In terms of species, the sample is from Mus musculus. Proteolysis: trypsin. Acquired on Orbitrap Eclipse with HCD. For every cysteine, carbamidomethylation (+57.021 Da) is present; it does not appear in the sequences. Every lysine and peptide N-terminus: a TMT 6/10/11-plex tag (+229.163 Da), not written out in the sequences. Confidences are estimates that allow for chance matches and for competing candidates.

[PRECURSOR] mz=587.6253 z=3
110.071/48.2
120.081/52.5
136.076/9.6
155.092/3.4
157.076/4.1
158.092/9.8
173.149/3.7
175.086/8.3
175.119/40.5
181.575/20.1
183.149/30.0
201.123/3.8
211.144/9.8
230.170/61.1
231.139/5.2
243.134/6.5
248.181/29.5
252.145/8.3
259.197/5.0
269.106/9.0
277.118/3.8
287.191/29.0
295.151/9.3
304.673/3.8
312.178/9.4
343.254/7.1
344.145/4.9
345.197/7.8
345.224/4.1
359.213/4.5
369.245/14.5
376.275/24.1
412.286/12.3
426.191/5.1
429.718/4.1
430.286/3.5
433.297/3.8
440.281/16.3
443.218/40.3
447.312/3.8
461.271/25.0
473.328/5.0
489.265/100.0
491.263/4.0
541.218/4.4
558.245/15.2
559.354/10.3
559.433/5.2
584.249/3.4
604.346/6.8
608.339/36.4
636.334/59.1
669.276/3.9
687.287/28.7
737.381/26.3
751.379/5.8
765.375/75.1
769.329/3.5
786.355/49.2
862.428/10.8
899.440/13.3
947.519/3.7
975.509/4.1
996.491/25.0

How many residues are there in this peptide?
12 residues long.

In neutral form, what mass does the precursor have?
Using (m/z − 1.00728) × 3, the mass is 1759.854 Da.

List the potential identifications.
1. GW[Oxidation]FEPIVEDMHR	fairly confident, 90%

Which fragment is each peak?
  489.265 b2+
  765.375 b4+
  230.170 tag ion
  636.334 b3+
  120.081 imm. F
  786.355 y6+
  110.071 imm. H
  175.119 y1+
  443.218 y3+
  608.339 a3+
  183.149 int. PI-CO
  287.191 b1+
  687.287 y5+
  737.381 a4+
  996.491 y8+
  461.271 a2+
  558.245 y4+
  899.440 y7+
  862.428 b5+
  211.144 int. PI
  158.092 y1-NH3+
  312.178 y2+
  295.151 y2-NH3+
  269.106 int. MH
  426.191 y3-NH3+
  259.197 a1+
  344.145 y5++
  541.218 y4-NH3+
  975.509 b6+
  669.276 y5-H2O+
  277.118 int. FE
  947.519 a6+
  769.329 y6-NH3+

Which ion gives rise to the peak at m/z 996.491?
m/z 996.491 is y8+: the last 8 residues (PIVEDMHR), charge 1+.

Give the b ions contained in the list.
b1, b2, b3, b4, b5 and b6.

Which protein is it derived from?
Apolipoprotein E (Apoe, P08226), residues 273 to 284.